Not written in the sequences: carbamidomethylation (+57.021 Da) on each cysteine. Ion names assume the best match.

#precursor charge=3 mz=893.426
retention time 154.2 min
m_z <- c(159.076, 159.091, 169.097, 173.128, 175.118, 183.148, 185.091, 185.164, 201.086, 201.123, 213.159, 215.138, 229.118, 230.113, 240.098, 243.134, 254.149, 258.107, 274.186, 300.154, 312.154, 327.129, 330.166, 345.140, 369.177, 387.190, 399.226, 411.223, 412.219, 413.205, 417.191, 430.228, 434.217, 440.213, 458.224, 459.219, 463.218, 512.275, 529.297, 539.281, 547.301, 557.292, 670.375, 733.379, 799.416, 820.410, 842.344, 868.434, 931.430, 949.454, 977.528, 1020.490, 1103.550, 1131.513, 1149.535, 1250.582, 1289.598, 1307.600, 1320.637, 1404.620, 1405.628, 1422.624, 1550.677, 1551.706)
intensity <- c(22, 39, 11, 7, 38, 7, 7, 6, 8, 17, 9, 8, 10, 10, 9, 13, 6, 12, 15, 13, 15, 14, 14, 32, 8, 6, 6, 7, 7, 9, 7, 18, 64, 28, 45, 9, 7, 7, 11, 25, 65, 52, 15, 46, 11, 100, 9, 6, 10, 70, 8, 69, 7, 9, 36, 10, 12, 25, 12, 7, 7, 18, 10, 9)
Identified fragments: y(1) = 175.118, y(2) = 274.186, y(3) = 434.217, y(4) = 547.301, y(5) = 733.379, y(6) = 820.410, y(7) = 949.454, y(8) = 1020.490, y(9) = 1149.535, y(10) = 1250.582, y(11) = 1307.600, y(12) = 1422.624, y(13) = 1550.677, b(2) = 159.076, b(3) = 230.113, b(4) = 345.140, b(5) = 458.224, b(6) = 557.292, b(7) = 670.375, b(8) = 799.416, y(3)-17 = 417.191, y(9)-18 = 1131.513, y(11)-18 = 1289.598, y(12)-18 = 1404.620, b(4)-18 = 327.129, b(5)-18 = 440.213, b(6)-18 = 539.281, b(9)-18 = 868.434, a(5) = 430.228, a(6) = 529.297, int(SL-28) = 173.128, int(LV-28) = 185.164, int(EA) = 201.086, int(SL) = 201.123, int(LV) = 213.159, int(IE-28) = 215.138, int(DL) = 229.118, int(EQ-18) = 240.098, int(IE) = 243.134, int(EQ) = 258.107, int(ADL) = 300.154, int(IES-18) = 312.154, int(IES) = 330.166, immonium W = 159.091, y(12)-18 M+1 = 1405.628
Candidate peptides: {"SAADLVIESLEQDGTEAESWLCVR": "99%"}
Molecular formula: C113H180N30O43S; Share of listed intensity explained: 88%; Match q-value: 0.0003; Stretches of unproven order: S1-A2, S9-E11

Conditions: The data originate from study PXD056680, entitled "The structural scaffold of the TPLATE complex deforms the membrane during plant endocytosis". The sample was prepared from Arabidopsis thaliana. Digestion protease: trypsin.